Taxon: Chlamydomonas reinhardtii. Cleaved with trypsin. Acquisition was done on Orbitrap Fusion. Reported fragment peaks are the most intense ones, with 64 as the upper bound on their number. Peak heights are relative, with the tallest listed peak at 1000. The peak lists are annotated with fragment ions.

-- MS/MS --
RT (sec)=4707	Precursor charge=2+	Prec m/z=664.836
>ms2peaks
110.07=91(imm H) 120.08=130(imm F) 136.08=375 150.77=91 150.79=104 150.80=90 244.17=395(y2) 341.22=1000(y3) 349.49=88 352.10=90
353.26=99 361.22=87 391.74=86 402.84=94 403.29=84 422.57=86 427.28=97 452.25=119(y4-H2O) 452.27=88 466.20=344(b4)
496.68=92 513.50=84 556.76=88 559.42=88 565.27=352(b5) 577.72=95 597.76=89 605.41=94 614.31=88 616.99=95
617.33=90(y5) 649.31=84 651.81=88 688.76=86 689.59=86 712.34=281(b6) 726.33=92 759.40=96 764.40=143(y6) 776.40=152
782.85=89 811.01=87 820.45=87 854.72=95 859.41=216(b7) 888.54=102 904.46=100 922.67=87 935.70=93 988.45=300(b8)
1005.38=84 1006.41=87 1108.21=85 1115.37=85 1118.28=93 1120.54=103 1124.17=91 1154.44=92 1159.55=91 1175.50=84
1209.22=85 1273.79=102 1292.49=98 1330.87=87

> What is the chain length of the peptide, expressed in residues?
11 residues.

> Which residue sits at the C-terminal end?
Lysine (K).

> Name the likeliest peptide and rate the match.
[Acetyl]-ATNHVFFEPPK [very strong]

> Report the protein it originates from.
Pyruvate kinase (CHLRE_02g147900v5, A0A2K3E3L1), residues 2 to 12.